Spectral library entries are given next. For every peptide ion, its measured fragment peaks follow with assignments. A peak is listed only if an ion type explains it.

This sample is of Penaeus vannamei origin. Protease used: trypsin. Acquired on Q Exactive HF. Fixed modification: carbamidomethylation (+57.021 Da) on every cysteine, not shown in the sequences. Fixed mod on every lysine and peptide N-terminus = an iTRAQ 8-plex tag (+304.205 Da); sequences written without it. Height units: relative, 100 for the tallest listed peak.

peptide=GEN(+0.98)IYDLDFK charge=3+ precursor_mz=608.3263
```
[102.055] 8 imm E
[136.075] 75 imm Y
[362.228] 10 b1
[451.314] 100 y1
[491.272] 10 b2
[598.383] 35 y2
[606.299] 76 b3
[713.411] 22 y3
[826.480] 7 y4
[882.441] 9 b5
[997.473] 32 b6
[1225.592] 7 b8
```
Conf.: 0.99

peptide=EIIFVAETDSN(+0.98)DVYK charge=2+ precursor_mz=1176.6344
```
[136.076] 6 imm Y
[217.080] 2 int TD
[227.175] 2 int II
[318.091] 2 int DSN(+0.98)
[406.259] 7 a1
[434.252] 100 b1
[451.315] 35 y1
[519.341] 14 a2
[547.336] 63 b2
[614.380] 17 y2
[632.424] 7 a3
[660.421] 52 b3
[713.448] 14 y3
[779.497] 6 a4
[807.489] 40 b4
[828.484] 9 y4
[878.556] 3 a5
[906.557] 25 b5
[977.593] 10 b6
[1030.540] 8 y6
[1106.641] 8 b7
[1145.568] 3 y7
[1246.599] 4 y8
[1322.703] 3 b9
[1375.633] 3 y9
[1446.693] 8 y10
[1524.747] 2 b11
[1545.755] 4 y11
[1639.811] 3 b12
[1692.815] 5 y12
[1918.972] 2 y14
```
Conf.: 0.90